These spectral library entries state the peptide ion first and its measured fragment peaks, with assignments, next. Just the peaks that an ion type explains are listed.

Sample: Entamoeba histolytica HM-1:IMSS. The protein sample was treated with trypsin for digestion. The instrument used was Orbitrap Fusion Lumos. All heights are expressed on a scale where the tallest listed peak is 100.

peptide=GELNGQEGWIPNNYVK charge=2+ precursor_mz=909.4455
#1 Mz=159.0763; rel=4; annotation=a2
#2 Mz=159.0916; rel=2; annotation=immonium W
#3 Mz=172.0717; rel=2; annotation=int(NG)
#4 Mz=186.0875; rel=2; annotation=int(GQ)
#5 Mz=187.0713; rel=10; annotation=b2
#6 Mz=200.1395; rel=2; annotation=int(LN-CO)
#7 Mz=212.1030; rel=3; annotation=int(PN)
#8 Mz=228.1344; rel=6; annotation=int(LN)
#9 Mz=246.1815; rel=3; annotation=y2
#10 Mz=285.1557; rel=3; annotation=int(LNG)
#11 Mz=300.1302; rel=4; annotation=int(NGQ)
#12 Mz=300.1552; rel=5; annotation=b3
#13 Mz=315.1295; rel=2; annotation=int(GQE)
#14 Mz=326.1461; rel=8; annotation=int(PNN)
#15 Mz=373.1512; rel=2; annotation=int(EGW)
#16 Mz=396.1878; rel=4; annotation=b4-H2O
#17 Mz=409.2447; rel=4; annotation=y3
#18 Mz=414.1973; rel=2; annotation=b4
#19 Mz=471.2211; rel=4; annotation=b5
#20 Mz=489.2090; rel=12; annotation=int(PNNY)
#21 Mz=523.2883; rel=6; annotation=y4
#22 Mz=582.2509; rel=4; annotation=b6-NH3
#23 Mz=588.2775; rel=9; annotation=int(PNNYV)
#24 Mz=637.3318; rel=3; annotation=y5
#25 Mz=711.2960; rel=2; annotation=b7-NH3
#26 Mz=717.3573; rel=8; annotation=y6-NH3
#27 Mz=728.3204; rel=1; annotation=b7
#28 Mz=734.3820; rel=100; annotation=y6
#29 Mz=785.3492; rel=2; annotation=b8
#30 Mz=830.4438; rel=2; annotation=y7-NH3
#31 Mz=847.4666; rel=18; annotation=y7
#32 Mz=954.3992; rel=2; annotation=b9-NH3
#33 Mz=971.4224; rel=2; annotation=b9
#34 Mz=1033.5450; rel=4; annotation=y8
#35 Mz=1066.4902; rel=2; annotation=b10-H2O
#36 Mz=1067.4823; rel=2; annotation=b10-NH3
#37 Mz=1084.5045; rel=3; annotation=b10
#38 Mz=1090.5669; rel=16; annotation=y9
#39 Mz=1201.5988; rel=2; annotation=y10-H2O
#40 Mz=1219.6093; rel=11; annotation=y10
#41 Mz=1330.6416; rel=2; annotation=y11-NH3
#42 Mz=1347.6700; rel=2; annotation=y11
#43 Mz=1404.6930; rel=5; annotation=y12
#44 Mz=1518.7299; rel=2; annotation=y13
Estimated probability: 99%